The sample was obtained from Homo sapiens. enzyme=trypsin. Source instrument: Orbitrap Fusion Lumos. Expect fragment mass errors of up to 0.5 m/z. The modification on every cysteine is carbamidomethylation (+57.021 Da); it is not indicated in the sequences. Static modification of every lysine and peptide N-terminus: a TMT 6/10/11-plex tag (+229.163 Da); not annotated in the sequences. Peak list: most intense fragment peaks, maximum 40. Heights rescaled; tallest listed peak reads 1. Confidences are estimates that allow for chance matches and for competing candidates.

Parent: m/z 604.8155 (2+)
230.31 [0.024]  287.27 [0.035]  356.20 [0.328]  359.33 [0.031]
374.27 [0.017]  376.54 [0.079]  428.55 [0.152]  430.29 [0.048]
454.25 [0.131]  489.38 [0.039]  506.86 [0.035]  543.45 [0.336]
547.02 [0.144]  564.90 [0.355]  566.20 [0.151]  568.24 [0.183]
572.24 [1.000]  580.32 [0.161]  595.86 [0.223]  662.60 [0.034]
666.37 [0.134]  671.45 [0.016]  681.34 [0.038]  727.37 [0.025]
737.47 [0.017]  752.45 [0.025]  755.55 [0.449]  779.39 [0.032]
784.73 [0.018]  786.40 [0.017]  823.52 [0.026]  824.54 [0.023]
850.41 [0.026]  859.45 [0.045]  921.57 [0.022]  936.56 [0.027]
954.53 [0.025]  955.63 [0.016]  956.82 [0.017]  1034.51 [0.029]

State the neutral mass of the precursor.
It is 1207.616 Da, since (m/z − 1.00728) × 2 gives that value.

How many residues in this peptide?
Length: 9 residues.

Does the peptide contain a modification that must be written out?
Yep: phosphorylation on S2.

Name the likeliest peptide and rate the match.
GS[Phospho]PDLAALR
Confidence in the match: 99%

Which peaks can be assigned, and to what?
287.27 → b1
356.20 → b2-H3PO4
359.33 → y3
430.29 → y4
454.25 → b2
543.45 → y5
568.24 → b4-H3PO4
595.86 → precursor-H2O^2
666.37 → b4
681.34 → b5-H3PO4
737.47 → y7-H2O
752.45 → b6-H3PO4
755.55 → y7
779.39 → b5
823.52 → b7-H3PO4
824.54 → y8-H3PO4
850.41 → b6
921.57 → b7
936.56 → b8-H3PO4
1034.51 → b8